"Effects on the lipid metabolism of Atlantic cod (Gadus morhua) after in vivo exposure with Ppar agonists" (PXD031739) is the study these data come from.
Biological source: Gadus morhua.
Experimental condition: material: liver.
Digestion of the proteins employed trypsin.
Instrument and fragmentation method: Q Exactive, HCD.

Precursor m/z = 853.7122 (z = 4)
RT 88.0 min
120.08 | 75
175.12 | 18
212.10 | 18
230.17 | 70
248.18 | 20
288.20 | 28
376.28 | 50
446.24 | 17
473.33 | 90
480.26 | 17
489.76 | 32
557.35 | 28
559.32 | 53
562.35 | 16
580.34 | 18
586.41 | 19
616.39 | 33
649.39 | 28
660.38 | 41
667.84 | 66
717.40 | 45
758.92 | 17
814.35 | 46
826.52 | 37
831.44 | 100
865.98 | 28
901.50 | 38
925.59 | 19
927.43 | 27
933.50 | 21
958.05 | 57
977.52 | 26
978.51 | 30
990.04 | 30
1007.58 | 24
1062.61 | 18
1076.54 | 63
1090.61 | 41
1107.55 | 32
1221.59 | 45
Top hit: (+229.16)-SELTGNFENLVIATLM(+15.99)K(+229.16)PSAFDAAELR (99%)
Modifications: a TMT 6/10/11-plex tag on the N-terminus, oxidation on M16 and a TMT 6/10/11-plex tag on K17
Molecular formula: C146[13C]8H249N35[15N]2O47S
Theoretical neutral mass: 3410.8161 Da
Explained intensity: 48%
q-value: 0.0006
Protein's organism: Gadus morhua
Ions assigned: 175.12 = y1 | 288.20 = y2 | 1076.54 = y10 | 933.50 = y15^2 | 990.04 = y16^2 | 446.24 = b2 | 660.38 = b4 | 717.40 = b5 | 831.44 = b6 | 978.51 = b7 | 1107.55 = b8 | 1221.59 = b9 | 901.50 = y15-64^2 | 958.05 = y16-64^2 | 120.08 = immonium F | 230.17 = tag ion
Another precursor seems to contribute: (+229.16)-VSSLPLVSSTYGLVLGAYC(+57.02)STR, charge 3, m/z 853.79; its peaks: 616.39 = b4 | 814.35 = y7 | 826.52 = b6 | 925.59 = b7 | 927.43 = y8